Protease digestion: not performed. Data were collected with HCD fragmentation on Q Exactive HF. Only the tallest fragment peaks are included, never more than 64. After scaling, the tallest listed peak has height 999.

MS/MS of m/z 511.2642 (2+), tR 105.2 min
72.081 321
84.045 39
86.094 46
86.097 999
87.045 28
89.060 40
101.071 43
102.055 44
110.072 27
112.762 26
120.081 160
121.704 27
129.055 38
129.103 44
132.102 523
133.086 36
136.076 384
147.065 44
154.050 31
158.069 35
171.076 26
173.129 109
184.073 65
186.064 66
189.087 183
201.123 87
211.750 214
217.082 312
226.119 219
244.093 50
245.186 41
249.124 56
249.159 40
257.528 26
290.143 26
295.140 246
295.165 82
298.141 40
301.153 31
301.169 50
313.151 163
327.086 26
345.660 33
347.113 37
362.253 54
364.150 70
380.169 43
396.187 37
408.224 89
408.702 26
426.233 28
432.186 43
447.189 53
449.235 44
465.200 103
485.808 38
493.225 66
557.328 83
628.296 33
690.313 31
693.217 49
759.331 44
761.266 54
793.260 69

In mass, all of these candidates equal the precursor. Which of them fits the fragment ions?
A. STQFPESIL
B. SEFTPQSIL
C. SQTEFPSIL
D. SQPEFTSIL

Choice B (SEFTPQSIL).

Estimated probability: 99%
Peak annotations:
- 84.045: immonium E-H2O
- 86.097: immonium L/I
- 101.071: immonium Q
- 102.055: immonium E
- 120.081: immonium F
- 132.102: y1
- 173.129: internal-SI-CO
- 189.087: a2
- 201.123: internal-SI
- 217.082: b2
- 226.119: internal-PQ
- 245.186: y2
- 249.124: internal-FT
- 295.140: internal-PQS-H2O
- 313.151: internal-PQS
- 364.150: b3
- 426.233: internal-PQSI
- 447.189: b4-H2O
- 465.200: b4
- 557.328: y5
- 690.313: b6
- 759.331: b7-H2O